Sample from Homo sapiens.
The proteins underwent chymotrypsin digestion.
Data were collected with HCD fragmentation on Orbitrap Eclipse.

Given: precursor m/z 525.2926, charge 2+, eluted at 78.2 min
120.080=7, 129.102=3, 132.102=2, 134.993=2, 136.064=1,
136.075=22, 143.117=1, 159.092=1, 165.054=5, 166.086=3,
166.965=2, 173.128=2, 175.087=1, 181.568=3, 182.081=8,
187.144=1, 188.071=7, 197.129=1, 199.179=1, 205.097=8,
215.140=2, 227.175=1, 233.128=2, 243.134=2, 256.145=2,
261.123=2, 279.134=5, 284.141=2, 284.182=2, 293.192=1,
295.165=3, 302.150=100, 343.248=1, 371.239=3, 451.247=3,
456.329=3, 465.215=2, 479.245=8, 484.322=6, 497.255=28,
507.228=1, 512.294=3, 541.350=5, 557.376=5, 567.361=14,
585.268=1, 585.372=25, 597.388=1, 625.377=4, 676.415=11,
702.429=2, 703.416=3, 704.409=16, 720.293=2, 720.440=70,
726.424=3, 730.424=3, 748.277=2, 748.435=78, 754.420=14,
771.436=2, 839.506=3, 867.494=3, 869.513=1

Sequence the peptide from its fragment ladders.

For the precursor at m/z 525.2926 in charge state 2+, the neutral mass is 1048.571 Da.

y series, C-terminal residue first, counted from water plus a proton (19.018):
y1 205.097: +186.079 = W
y2 302.150: +97.053 = P
y3 465.215: +163.065 = Y
Delta (MH+ - last y): 584.36 = an unassigned stretch

b-ion ladder, read starting at the N-terminus, from a single proton (1.007):
b(n) 371.239: +370.232 = an unassigned stretch
b(n) 484.322: +113.083 = L/I
b(n) 585.372: +101.050 = T
b(n) 748.435: +163.063 = Y
Subtract the last b ion from the whole peptide (MH+, less water): 283.13 = a gap (could be P + W, in either order)

Combined: <gap 370.232>LTYPW. These steps give only the mass of each gap. Leu and Ile weigh the same, so both are written L.

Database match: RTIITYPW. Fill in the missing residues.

- RTI: calculated 370.233, observed 370.232
Total: 1048.571 Da calculated, 1048.571 Da from the precursor.

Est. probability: 95%
Labelled peaks:
ion	m/z
Imm-Y	136.075
Imm-W	159.092
internal TI-CO	187.144
internal TI-H2O	197.129
internal II-CO	199.179
y1	205.097
internal TI	215.140
internal II	227.175
internal YP-CO	233.128
internal YP	261.123
y2-H2O	284.141
b5-H2O²⁺	284.182
b5²⁺	293.192
y2	302.150
a3	343.248
b3	371.239
a4	456.329
y3	465.215
b4	484.322
a5	557.376
b5-H2O	567.361
b5	585.372
a6	720.440
b6-H2O	730.424
b6	748.435